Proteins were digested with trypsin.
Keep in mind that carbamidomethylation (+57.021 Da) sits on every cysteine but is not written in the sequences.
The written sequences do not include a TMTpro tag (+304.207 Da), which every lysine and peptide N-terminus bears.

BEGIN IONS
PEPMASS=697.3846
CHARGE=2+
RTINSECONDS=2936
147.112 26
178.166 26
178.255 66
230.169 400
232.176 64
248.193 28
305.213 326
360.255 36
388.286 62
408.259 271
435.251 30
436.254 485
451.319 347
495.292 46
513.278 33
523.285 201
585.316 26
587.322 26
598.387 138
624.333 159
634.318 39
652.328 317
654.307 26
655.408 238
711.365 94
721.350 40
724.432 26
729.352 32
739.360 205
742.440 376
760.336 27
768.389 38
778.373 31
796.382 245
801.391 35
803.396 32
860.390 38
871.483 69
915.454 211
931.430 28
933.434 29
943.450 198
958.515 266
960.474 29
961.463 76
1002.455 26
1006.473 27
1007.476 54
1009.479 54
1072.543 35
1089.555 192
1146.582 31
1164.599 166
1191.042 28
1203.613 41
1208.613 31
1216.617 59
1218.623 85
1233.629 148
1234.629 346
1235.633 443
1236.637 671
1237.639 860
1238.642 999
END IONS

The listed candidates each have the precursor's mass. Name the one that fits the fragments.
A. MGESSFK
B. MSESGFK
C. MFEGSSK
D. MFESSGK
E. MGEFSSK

Result: B, MSESGFK.

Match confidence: secure
Fragment annotation: 451.319 y1, 598.387 y2, 655.408 y3, 742.440 y4, 871.483 y5, 958.515 y6, 436.254 b1, 523.285 b2, 652.328 b3, 739.360 b4, 796.382 b5, 943.450 b6, 724.432 y4-H2O, 634.318 b3-H2O, 721.350 b4-H2O, 778.373 b5-H2O, 408.259 a1, 495.292 a2, 624.333 a3, 711.365 a4, 768.389 a5, 915.454 a6, 305.213 whole tag